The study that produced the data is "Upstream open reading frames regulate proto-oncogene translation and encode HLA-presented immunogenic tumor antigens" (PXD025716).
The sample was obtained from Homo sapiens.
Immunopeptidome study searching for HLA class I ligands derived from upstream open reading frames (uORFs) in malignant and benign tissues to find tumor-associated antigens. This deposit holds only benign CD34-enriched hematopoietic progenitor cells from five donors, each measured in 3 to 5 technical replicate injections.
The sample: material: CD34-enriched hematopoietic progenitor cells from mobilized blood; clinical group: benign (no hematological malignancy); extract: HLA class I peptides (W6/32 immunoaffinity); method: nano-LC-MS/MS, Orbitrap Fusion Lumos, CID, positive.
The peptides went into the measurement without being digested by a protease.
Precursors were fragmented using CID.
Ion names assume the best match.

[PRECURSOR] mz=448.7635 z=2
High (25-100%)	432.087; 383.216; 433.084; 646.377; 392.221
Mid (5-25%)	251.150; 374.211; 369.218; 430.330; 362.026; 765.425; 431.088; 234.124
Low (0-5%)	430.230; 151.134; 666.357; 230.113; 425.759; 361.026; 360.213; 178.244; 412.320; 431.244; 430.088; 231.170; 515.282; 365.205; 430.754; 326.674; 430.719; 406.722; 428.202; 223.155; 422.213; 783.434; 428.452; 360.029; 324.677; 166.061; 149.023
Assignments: {"a2": 223.155, "y2": 231.170, "b2": 251.150, "b6-H2O^2": 324.677, "y3": 360.213, "b7-H2O^2": 374.211, "b7^2": 383.216, "y7^2": 392.221, "y6": 646.377, "b6": 666.357, "b7": 765.425, "y7": 783.434}
Best match: IHKASEVL
How sure: very high, 99%
Modifications: none
Calculated mass: 895.5127 Da
Precursor mass error: -0.3 ppm
Intensity explained: 38%
Cleavages seen: 5 of 7
Source protein: Cancer-related nucleoside-triphosphatase (NTPCR, Q9BSD7)
Location: 19-26
Organism: Homo sapiens
Order not fixed by the main ion series: K3-S5